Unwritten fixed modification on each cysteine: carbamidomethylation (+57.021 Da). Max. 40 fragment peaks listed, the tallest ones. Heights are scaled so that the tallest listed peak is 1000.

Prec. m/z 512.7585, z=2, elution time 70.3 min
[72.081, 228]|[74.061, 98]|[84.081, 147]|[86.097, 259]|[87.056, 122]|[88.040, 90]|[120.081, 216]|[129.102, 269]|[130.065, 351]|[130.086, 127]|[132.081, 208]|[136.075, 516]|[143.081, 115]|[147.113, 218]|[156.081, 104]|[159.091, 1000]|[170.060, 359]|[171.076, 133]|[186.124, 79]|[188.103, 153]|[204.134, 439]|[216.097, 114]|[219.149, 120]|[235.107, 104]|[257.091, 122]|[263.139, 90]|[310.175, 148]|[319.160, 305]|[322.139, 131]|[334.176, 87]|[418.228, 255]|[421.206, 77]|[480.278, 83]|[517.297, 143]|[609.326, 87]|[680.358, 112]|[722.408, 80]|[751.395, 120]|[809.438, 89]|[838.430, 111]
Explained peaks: 147.113 is y1 +K; 204.134 is y2 +G; 319.160 is y3 +D; 418.228 is y4 +V; 517.297 is y5 +V; 680.358 is y6 +Y; 751.395 is y7 +A; 838.430 is y8 +S; 129.102 is y1-H2O; 130.086 is y1-NH3; 186.124 is y2-H2O; 235.107 is int. AY; 263.139 is int. YV; 322.139 is int. SAY; 334.176 is int. AYV; 421.206 is int. SAYV; 72.081 is Imm-V; 84.081 is Imm-K-NH3; 88.040 is Imm-D; 136.075 is Imm-Y; 159.091 is Imm-W
Top hit: WSAYVVDGK [99%]
Theoretical neutral mass: 1023.5025 Da | Error: -0.1 ppm | Matched intensity: 61% | Bond coverage: 8 of 8 | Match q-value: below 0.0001

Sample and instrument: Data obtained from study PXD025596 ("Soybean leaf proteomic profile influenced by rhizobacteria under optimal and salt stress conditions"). The sample under study is from Glycine max. Experimental condition: material: leaf; setting: growth chamber, vermiculite; time: 28 days after planting. The peptides result from digestion with trypsin. The instrument in this experiment was Q Exactive HF.